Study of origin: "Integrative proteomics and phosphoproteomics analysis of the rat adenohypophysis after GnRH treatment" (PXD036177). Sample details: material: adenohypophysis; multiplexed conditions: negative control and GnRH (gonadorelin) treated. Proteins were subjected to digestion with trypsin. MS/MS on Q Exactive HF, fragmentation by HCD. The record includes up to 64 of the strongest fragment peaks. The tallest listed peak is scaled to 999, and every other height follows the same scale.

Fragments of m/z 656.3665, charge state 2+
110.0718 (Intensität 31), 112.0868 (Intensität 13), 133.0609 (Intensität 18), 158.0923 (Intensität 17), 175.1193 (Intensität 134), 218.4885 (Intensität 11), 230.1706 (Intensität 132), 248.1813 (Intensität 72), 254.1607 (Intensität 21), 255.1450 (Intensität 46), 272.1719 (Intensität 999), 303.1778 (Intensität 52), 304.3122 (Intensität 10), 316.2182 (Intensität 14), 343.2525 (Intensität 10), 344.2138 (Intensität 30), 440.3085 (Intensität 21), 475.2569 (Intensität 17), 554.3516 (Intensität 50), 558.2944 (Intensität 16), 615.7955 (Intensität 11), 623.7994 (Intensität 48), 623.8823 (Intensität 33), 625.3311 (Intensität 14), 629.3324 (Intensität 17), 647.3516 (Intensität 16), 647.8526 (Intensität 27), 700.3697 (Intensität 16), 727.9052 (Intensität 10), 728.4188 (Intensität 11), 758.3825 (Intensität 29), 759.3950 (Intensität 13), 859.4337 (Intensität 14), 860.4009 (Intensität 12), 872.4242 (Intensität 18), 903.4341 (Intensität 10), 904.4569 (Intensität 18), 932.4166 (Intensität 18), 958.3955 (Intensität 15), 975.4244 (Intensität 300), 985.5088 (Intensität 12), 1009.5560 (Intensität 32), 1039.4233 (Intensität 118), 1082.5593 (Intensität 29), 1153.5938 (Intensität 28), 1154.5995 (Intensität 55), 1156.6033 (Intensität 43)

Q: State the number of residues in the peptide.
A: 9 amino acid residues.

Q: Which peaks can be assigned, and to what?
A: 112.09 -> R-NH3 immonium; 158.09 -> y1-NH3; 175.12 -> y1; 230.17 -> cleaved tag; 303.18 -> y2; 440.31 -> b2; 554.35 -> b3; 647.85 -> p-NH3(2+); 758.38 -> y6; 872.42 -> y7; 985.51 -> y8; 1009.56 -> b7

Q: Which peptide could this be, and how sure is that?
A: (tmt)-PLNPTQEQR
Posterior probability: 0.99

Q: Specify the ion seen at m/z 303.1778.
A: mz=303.1778; ion=y2; description=the last 2 residues (QR), charge 1+

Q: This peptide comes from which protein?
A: Insulin receptor substrate 4 (AABR07040887.1, A0ABK0LYC9), residues 834 to 842; the same sequence is also encoded elsewhere (other genes: 1).